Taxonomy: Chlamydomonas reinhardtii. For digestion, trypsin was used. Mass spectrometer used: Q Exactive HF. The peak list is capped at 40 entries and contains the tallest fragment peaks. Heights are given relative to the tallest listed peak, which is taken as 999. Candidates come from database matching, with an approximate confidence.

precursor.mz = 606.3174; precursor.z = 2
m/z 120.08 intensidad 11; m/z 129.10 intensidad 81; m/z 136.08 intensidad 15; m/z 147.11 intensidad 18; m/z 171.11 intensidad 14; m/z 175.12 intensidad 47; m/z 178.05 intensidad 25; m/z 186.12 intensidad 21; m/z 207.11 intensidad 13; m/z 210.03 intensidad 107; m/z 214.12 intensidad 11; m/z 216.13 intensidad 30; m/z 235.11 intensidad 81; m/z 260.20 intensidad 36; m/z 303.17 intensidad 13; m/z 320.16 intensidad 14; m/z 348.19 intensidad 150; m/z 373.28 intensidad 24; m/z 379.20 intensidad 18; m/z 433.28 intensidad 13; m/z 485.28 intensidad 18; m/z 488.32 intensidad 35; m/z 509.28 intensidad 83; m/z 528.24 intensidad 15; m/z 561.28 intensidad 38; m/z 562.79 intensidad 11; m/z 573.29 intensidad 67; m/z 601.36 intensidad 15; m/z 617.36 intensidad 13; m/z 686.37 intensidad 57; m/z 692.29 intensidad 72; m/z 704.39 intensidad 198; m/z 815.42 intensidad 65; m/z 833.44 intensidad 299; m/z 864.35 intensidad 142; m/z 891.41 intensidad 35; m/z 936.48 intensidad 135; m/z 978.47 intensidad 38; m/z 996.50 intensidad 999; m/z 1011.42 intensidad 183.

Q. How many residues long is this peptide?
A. Its length is 10 residues.

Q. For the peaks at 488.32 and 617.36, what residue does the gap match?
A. Gap of 129.04 observed, consistent with residue mass 129.04 for glutamate (E).

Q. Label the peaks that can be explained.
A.
y1 175.12
y4 488.32
y5 617.36
y6 704.39
y7 833.44
y8 996.50
y9(2+) 562.79
b2 216.13
b3 379.20
y7-H2O 815.42
immonium Y 136.08

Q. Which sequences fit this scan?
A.
1) SKYESELSLR | 99%

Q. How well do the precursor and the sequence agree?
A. Referenced to the computed m/z of 606.3170, the error is +0.7 ppm.